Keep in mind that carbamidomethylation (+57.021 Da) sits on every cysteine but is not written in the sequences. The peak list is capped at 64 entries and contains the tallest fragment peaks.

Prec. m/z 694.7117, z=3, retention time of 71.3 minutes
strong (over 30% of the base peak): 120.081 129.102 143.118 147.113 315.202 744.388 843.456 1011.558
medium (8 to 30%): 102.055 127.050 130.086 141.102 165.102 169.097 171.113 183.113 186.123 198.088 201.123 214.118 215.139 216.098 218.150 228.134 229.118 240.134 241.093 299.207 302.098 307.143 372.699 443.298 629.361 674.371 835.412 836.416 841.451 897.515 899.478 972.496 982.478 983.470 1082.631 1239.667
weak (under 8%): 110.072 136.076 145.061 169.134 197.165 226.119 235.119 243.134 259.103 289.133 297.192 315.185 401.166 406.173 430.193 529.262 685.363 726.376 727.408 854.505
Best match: GLGVARTLENVEVN[Deamidated]GEKPAK (confidence 99%)
Modified residues: deamidation on N14; Monoisotopic mass: 2081.1117 Da; Intensity explained: 68%; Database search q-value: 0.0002; From protein: Peptidyl-prolyl cis-trans isomerase D (Ppid, Q9CR16); Protein's organism: Mus musculus; Neutral mass: 2081.113 Da
Ion assignments: 102.06: imm E; 129.10: y1-18; 130.09: y1-17; 141.10: PA-28 internal; 143.12: a2; 147.11: y1; 169.10: PA internal; 171.11: b2; 186.12: NV-28 internal; 201.12: y2-17; 214.12: NV internal; 215.14: TL internal; 218.15: y2; 228.13: b3; 229.12: VE internal; 243.13: LE internal; 297.19: y3-18; 302.10: N[Deamidated]GE internal; 315.19: y6^2; 315.20: y3; 372.70: y7^2; 401.17: EVN[Deamidated]G internal; 430.19: N[Deamidated]GEK internal; 443.30: y4; 629.36: y6; 726.38: y7-18; 744.39: y7; 843.46: y8; 897.52: b9; 972.50: y9; 1011.56: b10; 1239.67: b12

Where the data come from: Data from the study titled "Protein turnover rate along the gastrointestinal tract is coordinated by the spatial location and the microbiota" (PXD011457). Sample from Mus musculus. Cleavage enzyme: trypsin. The data were collected using HCD fragmentation.